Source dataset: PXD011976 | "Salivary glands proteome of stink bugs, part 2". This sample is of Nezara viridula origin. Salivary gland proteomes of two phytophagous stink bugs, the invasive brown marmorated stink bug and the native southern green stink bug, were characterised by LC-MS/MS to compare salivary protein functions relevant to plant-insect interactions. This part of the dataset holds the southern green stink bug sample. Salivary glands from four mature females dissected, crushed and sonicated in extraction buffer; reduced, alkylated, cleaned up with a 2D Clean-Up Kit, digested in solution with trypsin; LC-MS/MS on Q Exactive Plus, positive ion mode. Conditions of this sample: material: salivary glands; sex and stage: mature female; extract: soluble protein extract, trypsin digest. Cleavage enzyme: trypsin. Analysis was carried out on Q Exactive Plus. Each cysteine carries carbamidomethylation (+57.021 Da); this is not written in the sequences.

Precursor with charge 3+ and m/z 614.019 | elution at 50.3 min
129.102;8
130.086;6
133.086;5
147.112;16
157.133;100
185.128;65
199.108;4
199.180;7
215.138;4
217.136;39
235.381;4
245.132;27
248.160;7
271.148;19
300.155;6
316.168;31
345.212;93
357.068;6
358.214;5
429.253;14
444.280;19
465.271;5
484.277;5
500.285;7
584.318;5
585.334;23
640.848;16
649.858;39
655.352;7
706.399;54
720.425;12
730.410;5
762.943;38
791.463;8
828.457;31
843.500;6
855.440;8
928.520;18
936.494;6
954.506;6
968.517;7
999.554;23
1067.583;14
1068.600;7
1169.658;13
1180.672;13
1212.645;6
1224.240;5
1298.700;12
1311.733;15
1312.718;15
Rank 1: AIMLIEGIAHAYIVPTK
Confidence in the match: 99%
Modifications: none; Share of listed intensity explained: 80%; Bond coverage: 13 of 16; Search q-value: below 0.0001; Protein match: 3'(2'),5'-bisphosphate nucleotidase 1 (NEZAVI_LOCUS4848, A0A9P0EHS1); Location: 222-238; Protein's organism: Nezara viridula; Precursor neutral mass: 1839.035 Da; Order not shown by the fragments: A1-I2, G7-I8, Y12-I13
Ion assignments: y1 +K (147.112); y2 +T (248.160); y3 +P (345.212); y4 +V (444.280); y6 +YI (720.425); y7 +A (791.463); y8 +H (928.520); y9 +A (999.554); y9++ (500.285); y11 +GI (1169.658); y11++ (585.334); y12 +E (1298.700); y12++ (649.858); y13++ +I (706.399); y14++ +L (762.943); y15++ +M (828.457); b2 +AI (185.128); b3 +M (316.168); b4 +L (429.253); y1-H2O (129.102); y1-NH3 (130.086); y12-H2O++ (640.848); a2 (157.133); int(PT) (199.108); int(IM-CO) (217.136); int(IM) (245.132); int(IEG) (300.155); int(IML) (358.214)